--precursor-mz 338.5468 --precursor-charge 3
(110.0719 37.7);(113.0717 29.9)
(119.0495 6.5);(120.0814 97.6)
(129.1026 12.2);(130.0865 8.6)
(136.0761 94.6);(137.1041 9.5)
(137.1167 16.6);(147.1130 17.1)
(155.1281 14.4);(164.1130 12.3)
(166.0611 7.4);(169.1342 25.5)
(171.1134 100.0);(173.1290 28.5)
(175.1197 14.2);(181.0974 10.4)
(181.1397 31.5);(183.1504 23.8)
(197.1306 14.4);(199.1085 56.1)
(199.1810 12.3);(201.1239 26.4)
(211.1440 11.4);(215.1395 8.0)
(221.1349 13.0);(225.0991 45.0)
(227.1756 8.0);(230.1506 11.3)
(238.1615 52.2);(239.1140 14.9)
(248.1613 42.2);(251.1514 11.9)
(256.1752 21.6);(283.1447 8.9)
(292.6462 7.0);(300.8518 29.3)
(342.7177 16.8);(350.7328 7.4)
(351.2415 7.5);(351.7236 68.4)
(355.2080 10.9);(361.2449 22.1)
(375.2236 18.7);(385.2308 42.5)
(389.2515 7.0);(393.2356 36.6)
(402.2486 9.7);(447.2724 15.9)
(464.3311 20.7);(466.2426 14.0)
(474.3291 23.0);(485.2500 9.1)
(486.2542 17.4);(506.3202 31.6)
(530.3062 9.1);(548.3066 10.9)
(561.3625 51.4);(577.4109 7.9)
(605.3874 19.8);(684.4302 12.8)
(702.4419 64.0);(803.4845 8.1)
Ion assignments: 155.13 y(1), 256.18 y(2), 393.24 y(3), 506.32 y(4), 605.39 y(5), 702.44 y(6), 351.72 y(6)²⁺, 803.48 y(7), 402.25 y(7)²⁺, 300.85 y(8)³⁺, 211.14 b(2), 137.12 y(1)-H2O, 238.16 y(2)-H2O, 375.22 y(3)-H2O, 684.43 y(6)-H2O, 342.72 y(6)-H2O²⁺, 183.15 a(2), 447.27 PVIH internal, 110.07 imm H
Match: IPTPVIHTK[Label:13C(6)15N(2)] - almost certain, 99%
Modified residues: a heavy SILAC label on K9
Elemental formula: C41[13C]6H80N10[15N]2O12
Mass error: +2.5 ppm
Explained intensity: 33%
Cleavages seen: 8 of 8
Protein match: Creatine kinase U-type, mitochondrial (CKMT1A, P12532)

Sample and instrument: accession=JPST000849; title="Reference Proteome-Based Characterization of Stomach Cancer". The sample is from Homo sapiens. Sample details: strain: SNU-16; material: cells; health: stomach cancer; fraction: fraction 6. Digestion of the proteins employed trypsin. Spectra were recorded on Q Exactive using HCD fragmentation.